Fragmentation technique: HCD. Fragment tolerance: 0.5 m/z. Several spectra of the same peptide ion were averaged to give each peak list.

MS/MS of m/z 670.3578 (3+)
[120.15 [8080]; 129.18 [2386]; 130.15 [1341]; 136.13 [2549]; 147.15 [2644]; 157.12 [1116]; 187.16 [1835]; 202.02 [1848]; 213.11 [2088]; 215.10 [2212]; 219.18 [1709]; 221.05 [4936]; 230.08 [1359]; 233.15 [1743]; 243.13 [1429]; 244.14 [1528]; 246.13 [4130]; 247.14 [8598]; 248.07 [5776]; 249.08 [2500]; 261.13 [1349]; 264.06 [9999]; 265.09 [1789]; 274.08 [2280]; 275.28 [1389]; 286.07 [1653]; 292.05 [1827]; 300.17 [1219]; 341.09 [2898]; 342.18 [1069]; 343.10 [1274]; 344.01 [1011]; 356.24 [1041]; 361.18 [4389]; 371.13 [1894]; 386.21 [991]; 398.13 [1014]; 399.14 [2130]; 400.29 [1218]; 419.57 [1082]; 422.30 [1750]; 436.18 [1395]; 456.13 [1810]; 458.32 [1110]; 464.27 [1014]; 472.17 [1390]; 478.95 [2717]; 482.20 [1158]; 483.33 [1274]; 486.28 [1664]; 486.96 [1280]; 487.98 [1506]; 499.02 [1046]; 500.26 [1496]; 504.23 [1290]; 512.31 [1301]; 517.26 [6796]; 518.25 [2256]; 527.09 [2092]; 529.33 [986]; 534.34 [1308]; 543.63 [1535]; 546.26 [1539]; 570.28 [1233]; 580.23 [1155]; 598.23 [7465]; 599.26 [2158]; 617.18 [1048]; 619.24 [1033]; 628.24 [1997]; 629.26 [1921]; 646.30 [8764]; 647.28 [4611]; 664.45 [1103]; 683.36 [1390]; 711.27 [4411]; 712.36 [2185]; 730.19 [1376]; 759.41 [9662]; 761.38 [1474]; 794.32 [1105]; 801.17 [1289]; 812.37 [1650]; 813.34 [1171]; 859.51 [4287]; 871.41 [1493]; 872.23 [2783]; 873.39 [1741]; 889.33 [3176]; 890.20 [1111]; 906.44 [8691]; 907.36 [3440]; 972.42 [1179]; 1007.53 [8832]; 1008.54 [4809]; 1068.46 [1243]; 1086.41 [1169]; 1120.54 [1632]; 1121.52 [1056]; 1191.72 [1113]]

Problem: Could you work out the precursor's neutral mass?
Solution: Taking the proton mass 1.00728 off the m/z and then multiplying by 3 gives 2008.052 Da.

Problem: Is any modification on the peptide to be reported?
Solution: No, nothing to report.

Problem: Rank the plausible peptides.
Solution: {"QYPDKDAAITFLEGVITK": "99%"}

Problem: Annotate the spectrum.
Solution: 264.06 is a2; 759.41 is y7; 1007.53 is y9; 646.30 is y6; 906.44 is y8; 120.15 is imm. F; 517.26 is y5; 248.07 is y2; 1008.54 is y9+i; 647.28 is y6+i; 361.18 is y3; 859.51 is y16^2; 907.36 is y8+i; 889.33 is b8; 147.15 is y1; 136.13 is imm. Y; 274.08 is b2-H2O; 518.25 is y5+i; 371.13 is b3-H2O; 292.05 is b2; 1120.54 is y10; 500.26 is y5-NH3; 730.19 is b6-NH3; 230.08 is y2-H2O; 504.23 is b4 or y9^2; 1191.72 is y11; 890.20 is b8+i; 664.45 is prec-H2O^3; 1121.52 is y10+i